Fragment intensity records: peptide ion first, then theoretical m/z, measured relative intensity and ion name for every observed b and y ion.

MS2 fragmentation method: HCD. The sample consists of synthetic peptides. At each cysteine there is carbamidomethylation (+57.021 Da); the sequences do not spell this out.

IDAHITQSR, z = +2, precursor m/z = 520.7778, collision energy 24
- 175.119: 0.04 [y1]
- 229.118: 0.06 [b2]
- 371.204: 0.31 [y6++]
- 390.206: 0.04 [b7++]
- 390.210: 0.04 [y3]
- 406.722: 1.00 [y7++]
- 437.214: 0.17 [b4]
- 464.236: 0.30 [y8++]
- 491.257: 0.39 [y4]
- 550.298: 0.14 [b5]
- 604.341: 0.30 [y5]
- 741.400: 0.08 [y6]
- 812.437: 0.05 [y7]

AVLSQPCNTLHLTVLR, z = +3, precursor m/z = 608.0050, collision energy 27
- 171.113: 0.18 [b2]
- 175.119: 0.01 [y1]
- 284.197: 0.07 [b3]
- 288.203: 0.01 [y2]
- 369.735: 0.01 [y6++]
- 371.229: 0.03 [b4]
- 387.271: 0.01 [y3]
- 426.277: 0.01 [y7++]
- 476.801: 0.01 [y8++]
- 488.319: 0.03 [y4]
- 499.287: 0.02 [b5]
- 533.822: 0.01 [y9++]
- 601.403: 0.03 [y5]
- 613.837: 0.03 [y10++]
- 662.364: 1.00 [y11++]
- 718.372: 0.09 [b13++]
- 726.393: 0.03 [y12++]
- 738.462: 0.05 [y6]
- 769.909: 0.22 [y13++]
- 826.451: 0.19 [y14++]
- 851.546: 0.02 [y7]
- 875.985: 0.01 [y15++]
- 952.594: 0.01 [y8]
- 1066.637: 0.02 [y9]
- 1226.667: 0.01 [y10]
- 1323.720: 0.05 [y11]

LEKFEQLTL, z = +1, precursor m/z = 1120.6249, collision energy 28
- 243.134: 0.09 [b2]
- 518.297: 0.30 [b4]
- 647.340: 0.31 [b5]
- 775.398: 0.64 [b6]
- 878.498: 0.30 [y7]
- 888.483: 1.00 [b7]
- 989.530: 0.42 [b8]

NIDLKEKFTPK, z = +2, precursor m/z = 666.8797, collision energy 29
- 147.113: 0.11 [y1]
- 228.134: 0.40 [b2]
- 244.166: 1.00 [y2]
- 343.161: 0.57 [b3]
- 345.213: 0.19 [y3]
- 456.245: 0.12 [b4]
- 492.282: 0.05 [y4]
- 495.803: 0.20 [y8++]
- 553.316: 0.62 [y9++]
- 593.827: 0.04 [b10++]
- 609.858: 0.18 [y10++]
- 620.377: 0.15 [y5]
- 713.383: 0.11 [b6]
- 749.419: 0.34 [y6]
- 877.514: 0.49 [y7]
- 988.546: 0.18 [b8]
- 990.598: 0.32 [y8]
- 1089.594: 0.59 [b9]
- 1105.625: 0.90 [y9]

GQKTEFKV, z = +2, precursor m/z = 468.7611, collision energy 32
- 118.086: 0.30 [y1]
- 186.087: 0.84 [b2]
- 246.181: 0.74 [y2]
- 314.182: 0.15 [b3]
- 376.221: 0.25 [y6++]
- 393.250: 0.50 [y3]
- 410.222: 0.10 [b7++]
- 415.230: 0.15 [b4]
- 440.250: 0.02 [y7++]
- 522.292: 0.18 [y4]
- 544.273: 0.38 [b5]
- 623.340: 0.70 [y5]
- 691.341: 0.52 [b6]
- 751.435: 1.00 [y6]
- 819.436: 0.08 [b7]

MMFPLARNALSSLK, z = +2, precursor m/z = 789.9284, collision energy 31
- 147.113: 0.60 [y1]
- 260.197: 0.29 [y2]
- 263.088: 1.00 [b2]
- 347.229: 0.25 [y3]
- 410.157: 0.23 [b3]
- 434.261: 0.34 [y4]
- 507.209: 0.03 [b4]
- 516.760: 0.05 [b9++]
- 547.345: 0.07 [y5]
- 573.302: 0.06 [b10++]
- 585.354: 0.92 [y11++]
- 616.818: 0.04 [b11++]
- 618.382: 0.02 [y6]
- 658.888: 0.77 [y12++]
- 660.334: 0.03 [b12++]
- 716.876: 0.03 [b13++]
- 724.408: 0.14 [y13++]
- 732.425: 0.05 [y7]
- 847.432: 0.05 [b7]
- 888.526: 0.07 [y8]
- 959.563: 0.09 [y9]
- 961.475: 0.05 [b8]
- 1032.512: 0.13 [b9]
- 1072.647: 0.07 [y10]
- 1145.596: 0.29 [b10]
- 1169.700: 0.83 [y11]
- 1232.628: 0.18 [b11]
- 1316.769: 0.21 [y12]
- 1319.660: 0.34 [b12]
- 1432.744: 0.35 [b13]
- 1447.809: 0.05 [y13]

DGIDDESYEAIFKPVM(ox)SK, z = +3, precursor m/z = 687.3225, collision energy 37
- 147.113: 0.13 [y1]
- 173.056: 0.19 [b2]
- 234.145: 0.16 [y2]
- 286.140: 0.15 [b3]
- 289.154: 0.01 [y5++]
- 381.180: 0.21 [y3]
- 401.167: 0.04 [b4]
- 426.736: 0.02 [y7++]
- 480.249: 0.06 [y4]
- 483.278: 0.04 [y8++]
- 518.797: 0.06 [y9++]
- 577.301: 1.00 [y5]
- 583.318: 0.06 [y10++]
- 664.850: 0.04 [y11++]
- 705.396: 0.25 [y6]
- 708.366: 0.05 [y12++]
- 772.887: 0.02 [y13++]
- 852.465: 0.31 [y7]
- 887.914: 0.03 [y15++]
- 965.549: 0.15 [y8]
- 1036.586: 0.14 [y9]
- 1165.629: 0.09 [y10]
- 1328.692: 0.02 [y11]
- 1415.724: 0.02 [y12]

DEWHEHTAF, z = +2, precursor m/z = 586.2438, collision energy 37
- 166.086: 1.00 [y1]
- 237.123: 0.19 [y2]
- 245.077: 0.37 [b2]
- 417.662: 0.42 [b6++]
- 468.186: 0.18 [b7++]
- 568.215: 0.16 [b4]
- 697.258: 0.42 [b5]
- 834.317: 0.16 [b6]

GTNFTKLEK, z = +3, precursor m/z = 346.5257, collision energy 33
- 147.113: 1.00 [y1]
- 159.076: 0.16 [b2]
- 276.155: 0.28 [y2]
- 309.695: 0.11 [y5++]
- 383.229: 0.15 [y6++]
- 389.239: 0.50 [y3]
- 440.250: 0.05 [y7++]
- 517.334: 0.26 [y4]
- 618.382: 0.59 [y5]
- 765.451: 0.16 [y6]

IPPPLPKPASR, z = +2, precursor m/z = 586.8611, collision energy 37
- 175.119: 0.04 [y1]
- 211.144: 0.24 [b2]
- 308.197: 0.08 [b3]
- 328.198: 0.10 [y6++]
- 384.740: 0.04 [y7++]
- 405.250: 0.05 [b4]
- 430.241: 0.09 [y4]
- 433.266: 0.15 [y8++]
- 481.793: 0.90 [y9++]
- 530.319: 0.33 [y10++]
- 655.389: 0.40 [y6]
- 768.473: 0.05 [y7]
- 865.525: 0.47 [y8]
- 962.578: 1.00 [y9]
- 1059.631: 0.02 [y10]

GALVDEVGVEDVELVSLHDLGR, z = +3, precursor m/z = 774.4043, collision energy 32
- 129.066: 0.06 [b2]
- 175.119: 0.07 [y1]
- 232.140: 0.06 [y2]
- 242.150: 1.00 [b3]
- 341.218: 0.13 [b4]
- 345.224: 0.25 [y3]
- 399.217: 0.07 [y7++]
- 460.251: 0.18 [y4]
- 585.288: 0.12 [b6]
- 597.310: 0.35 [y5]
- 619.349: 0.09 [y11++]
- 676.862: 0.10 [y12++]
- 710.394: 0.13 [y6]
- 741.378: 0.17 [b8]
- 741.383: 0.17 [y13++]
- 790.918: 0.06 [y14++]
- 797.426: 0.82 [y7]
- 819.428: 0.47 [y15++]
- 868.963: 0.22 [y16++]
- 896.495: 0.58 [y8]
- 990.997: 0.26 [y18++]
- 1009.579: 0.41 [y9]
- 1040.531: 0.08 [y19++]
- 1138.621: 0.55 [y10]
- 1237.690: 0.17 [y11]
- 1352.717: 0.23 [y12]
- 1481.759: 0.31 [y13]
- 1637.849: 0.20 [y15]

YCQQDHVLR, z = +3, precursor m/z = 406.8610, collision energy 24
- 175.119: 0.05 [y1]
- 262.669: 0.05 [y4++]
- 288.203: 0.08 [y2]
- 320.182: 0.02 [y5++]
- 324.101: 0.09 [b2]
- 384.212: 0.04 [y6++]
- 387.271: 0.10 [y3]
- 416.656: 0.02 [b6++]
- 448.241: 0.17 [y7++]
- 452.160: 0.01 [b3]
- 524.330: 0.08 [y4]
- 528.256: 1.00 [y8++]
- 580.218: 0.01 [b4]
- 639.357: 0.07 [y5]
- 695.245: 0.01 [b5]
- 767.416: 0.08 [y6]
- 832.304: 0.01 [b6]
- 895.474: 0.01 [y7]

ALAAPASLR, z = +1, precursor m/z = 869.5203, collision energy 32
- 175.119: 1.00 [y1]
- 185.128: 0.16 [b2]
- 256.166: 0.59 [b3]
- 288.203: 0.09 [y2]
- 327.203: 0.23 [b4]
- 375.235: 0.12 [y3]
- 424.255: 0.11 [b5]
- 495.293: 0.10 [b6]
- 543.325: 0.36 [y5]
- 582.325: 0.08 [b7]
- 614.362: 0.13 [y6]
- 685.399: 0.13 [y7]
- 695.409: 0.09 [b8]